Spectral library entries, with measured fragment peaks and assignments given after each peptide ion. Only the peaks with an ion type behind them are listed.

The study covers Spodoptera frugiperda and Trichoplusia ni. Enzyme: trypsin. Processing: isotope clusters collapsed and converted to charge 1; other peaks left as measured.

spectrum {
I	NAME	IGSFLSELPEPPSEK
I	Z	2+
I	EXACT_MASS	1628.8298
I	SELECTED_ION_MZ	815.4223
    Peak m/z    INTENSITY          ion
     120.081           64   F immonium
     147.113           20           y1
     171.112           38           b2
     207.113           32 internal SF-CO
     227.102           20  internal PE
     233.166           18 internal FL-CO
     235.108           40  internal SF
     240.135           57       b3-H2O
     258.145           82           b3
     261.161           13  internal FL
     274.119           91 internal GSF-H2O
     292.129           65 internal GSF
     312.154           19 internal LSE-H2O
     324.156           21 internal PEP
     330.168           20 internal LSE
     377.220           94           a4
     405.213           84           b4
     411.189           57 internal EPPS
     460.240           77           y4
     539.283           77       y5-H2O
     557.293          999           y5
     668.319           13       y6-H2O
     734.372           15           b7
     783.390          445           y7
     896.476          190           y8
    1025.508          105           y9
    1094.536           15      y10-H2O
    1112.547          375          y10
    1225.629          148          y11
}
Estimated probability: 99%

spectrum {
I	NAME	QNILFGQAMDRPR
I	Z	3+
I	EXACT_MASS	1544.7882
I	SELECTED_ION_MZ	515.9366
    Peak m/z    INTENSITY          ion
     120.081          110   F immonium
     175.119           39           y1
     214.641           59         y3++
     225.099           89       b2-H2O
     226.082           60       b2-NH3
     228.134           30  internal NI
     243.109           68           b2
     272.172           56           y2
     338.182           42       b3-H2O
     339.166          107       b3-NH3
     356.196           28           b3
     374.242           62 internal ILF
     428.273          124           y3
     452.254           25       b4-NH3
     526.277           24       y4-NH3
     728.352           69       y6-NH3
     745.373           39           y6
     873.439           23           y7
     913.441           39       y8-NH3
     930.458          492           y8
    1060.501           58       y9-NH3
    1077.527          999           y9
    1190.611          845          y10
    1303.688          506          y11
    1417.741          174          y12
}
Estimated probability: 99%